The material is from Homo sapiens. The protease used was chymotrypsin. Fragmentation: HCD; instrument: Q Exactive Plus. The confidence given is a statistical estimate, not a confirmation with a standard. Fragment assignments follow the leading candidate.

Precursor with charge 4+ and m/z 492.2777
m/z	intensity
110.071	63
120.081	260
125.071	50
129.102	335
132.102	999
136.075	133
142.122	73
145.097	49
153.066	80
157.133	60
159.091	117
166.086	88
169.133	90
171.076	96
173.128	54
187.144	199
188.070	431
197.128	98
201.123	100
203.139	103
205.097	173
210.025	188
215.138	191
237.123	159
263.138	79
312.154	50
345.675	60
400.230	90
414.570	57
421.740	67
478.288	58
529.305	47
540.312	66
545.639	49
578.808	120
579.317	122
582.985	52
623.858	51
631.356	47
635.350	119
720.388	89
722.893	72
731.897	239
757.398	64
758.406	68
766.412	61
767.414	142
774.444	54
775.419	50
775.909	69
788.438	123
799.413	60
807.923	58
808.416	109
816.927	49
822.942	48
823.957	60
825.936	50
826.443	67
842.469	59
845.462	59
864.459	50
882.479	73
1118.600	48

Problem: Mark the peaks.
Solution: [(132.102, "y1 +L"), (203.139, "y2 +A"), (215.138, "b2 +IT"), (842.469, "b7"), (421.740, "b7^2+"), (623.858, "b10^2+ +YLK"), (731.897, "b12^2+ +TD"), (788.438, "b13^2+ +I"), (882.479, "b15^2+ +ST"), (197.128, "b2-H2O"), (722.893, "b12-H2O^2+"), (187.144, "a2"), (400.230, "int(RKD)"), (136.075, "immonium Y")]

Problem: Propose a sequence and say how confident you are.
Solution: ITVERKDYLKTDISTAL
Match confidence: 0.99

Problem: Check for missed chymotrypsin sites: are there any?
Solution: 2 left uncut: after Y8 and L9.

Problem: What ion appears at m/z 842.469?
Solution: The annotation at m/z 842.469 is b7, which stands for the first 7 residues (ITVERKD), charge 1+.

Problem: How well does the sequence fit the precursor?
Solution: Error in ppm: +1.7 (calculated m/z 492.2768).

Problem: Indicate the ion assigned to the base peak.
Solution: The annotation at m/z 132.102 is y1, which stands for the last residue (L), charge 1+.